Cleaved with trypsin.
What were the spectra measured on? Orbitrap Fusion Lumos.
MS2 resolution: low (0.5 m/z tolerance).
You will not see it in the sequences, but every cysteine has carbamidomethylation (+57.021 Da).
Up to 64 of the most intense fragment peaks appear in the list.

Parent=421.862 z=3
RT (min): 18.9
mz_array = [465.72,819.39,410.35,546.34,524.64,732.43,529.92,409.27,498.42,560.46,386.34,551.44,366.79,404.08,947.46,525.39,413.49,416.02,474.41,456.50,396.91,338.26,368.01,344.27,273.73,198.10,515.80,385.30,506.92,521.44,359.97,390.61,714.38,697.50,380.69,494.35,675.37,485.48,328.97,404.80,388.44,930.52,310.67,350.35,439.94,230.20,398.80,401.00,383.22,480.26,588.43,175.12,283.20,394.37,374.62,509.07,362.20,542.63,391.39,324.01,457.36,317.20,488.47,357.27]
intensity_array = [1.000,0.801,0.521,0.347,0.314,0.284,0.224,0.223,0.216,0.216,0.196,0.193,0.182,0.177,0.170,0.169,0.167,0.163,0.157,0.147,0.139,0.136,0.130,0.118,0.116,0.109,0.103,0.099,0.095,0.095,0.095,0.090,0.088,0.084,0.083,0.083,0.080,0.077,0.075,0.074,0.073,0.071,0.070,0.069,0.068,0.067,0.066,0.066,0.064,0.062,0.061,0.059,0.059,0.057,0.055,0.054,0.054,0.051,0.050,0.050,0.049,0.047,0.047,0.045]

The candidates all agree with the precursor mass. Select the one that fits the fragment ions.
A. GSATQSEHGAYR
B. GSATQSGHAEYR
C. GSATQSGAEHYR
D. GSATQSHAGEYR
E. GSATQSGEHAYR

GSATQSGEHAYR, labeled E.

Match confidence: confident, 99%
Labelled peaks: y1 +R 175.12, y2 +Y 338.26, y3 +A 409.27, y4 +H 546.34, y4++ 273.73, y5 +E 675.37, y6 +G 732.43, y6++ 366.79, y7 +S 819.39, y7++ 410.35, y8 +Q 947.46, y8++ 474.41, y9++ +T 524.64, y10++ +A 560.46, b4 317.20, b8++ 359.97, y6-H2O 714.38, y9-H2O++ 515.80, y10-H2O++ 551.44, b3-H2O 198.10, parent-H2O+++ 416.02